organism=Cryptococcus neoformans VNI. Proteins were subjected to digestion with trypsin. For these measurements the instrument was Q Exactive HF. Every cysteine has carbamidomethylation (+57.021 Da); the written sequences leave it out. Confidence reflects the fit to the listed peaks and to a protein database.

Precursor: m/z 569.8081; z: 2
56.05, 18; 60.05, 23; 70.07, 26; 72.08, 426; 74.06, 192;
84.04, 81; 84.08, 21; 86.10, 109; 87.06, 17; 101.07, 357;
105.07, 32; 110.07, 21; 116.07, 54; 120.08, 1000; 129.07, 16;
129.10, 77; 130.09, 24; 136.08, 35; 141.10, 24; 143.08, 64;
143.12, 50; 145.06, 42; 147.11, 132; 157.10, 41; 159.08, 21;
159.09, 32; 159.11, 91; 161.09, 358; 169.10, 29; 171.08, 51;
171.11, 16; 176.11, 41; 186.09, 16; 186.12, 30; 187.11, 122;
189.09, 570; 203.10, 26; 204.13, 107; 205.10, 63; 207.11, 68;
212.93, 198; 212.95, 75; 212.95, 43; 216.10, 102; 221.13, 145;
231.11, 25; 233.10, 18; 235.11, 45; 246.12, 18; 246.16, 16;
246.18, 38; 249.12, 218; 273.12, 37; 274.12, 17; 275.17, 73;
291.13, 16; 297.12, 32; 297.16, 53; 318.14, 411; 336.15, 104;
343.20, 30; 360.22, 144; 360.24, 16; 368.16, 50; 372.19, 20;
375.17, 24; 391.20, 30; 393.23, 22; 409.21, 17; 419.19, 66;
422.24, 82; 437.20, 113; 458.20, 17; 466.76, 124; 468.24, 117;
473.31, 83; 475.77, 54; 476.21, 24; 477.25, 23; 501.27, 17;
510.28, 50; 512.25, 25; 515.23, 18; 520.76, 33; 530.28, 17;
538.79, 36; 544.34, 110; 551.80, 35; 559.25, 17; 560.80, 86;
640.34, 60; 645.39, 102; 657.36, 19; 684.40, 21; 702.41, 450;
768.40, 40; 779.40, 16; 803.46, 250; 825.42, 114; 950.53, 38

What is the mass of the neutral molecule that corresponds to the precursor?
1137.602 Da; that is (m/z − 1.00728) times 2.

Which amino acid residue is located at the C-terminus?
Lysine, symbol K.

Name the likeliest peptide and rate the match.
1. TSFTGTAINVK | near certain

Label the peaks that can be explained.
{"y1": 147.11, "y2": 246.18, "y3": 360.22, "y4": 473.31, "y5": 544.34, "y6": 645.39, "y7": 702.41, "y8": 803.46, "y9": 950.53, "y9^2": 475.77, "b2": 189.09, "b3": 336.15, "b4": 437.20, "y1-H2O": 129.10, "y1-NH3": 130.09, "y3-NH3": 343.20, "y7-H2O": 684.40, "y8-H2O^2": 393.23, "y9-H2O^2": 466.76, "y10-H2O^2": 510.28, "b2-H2O": 171.08, "b3-H2O": 318.14, "b4-H2O": 419.19, "b5-H2O": 476.21, "a1": 74.06, "a2": 161.09, "a4": 409.21, "precursor-H2O^2": 560.80, "int(TG)": 159.08, "int(SF-CO)": 207.11, "int(FT-CO)": 221.13, "int(FT-H2O)": 231.11, "int(SF)": 235.11, "int(FT)": 249.12, "Imm-S": 60.05, "Imm-V": 72.08, "Imm-K-NH3": 84.08, "Imm-L/I": 86.10, "Imm-N": 87.06, "Imm-F": 120.08}

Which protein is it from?
Oxysterol binding protein (CNAG_06594, J9VTG0), residues 181 to 191.

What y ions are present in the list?
y1, y2, y3, y4, y5, y6, y7, y8 and y9.

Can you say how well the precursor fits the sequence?
The calculated m/z equals 569.8088; accordingly, the error equals -1.2 ppm.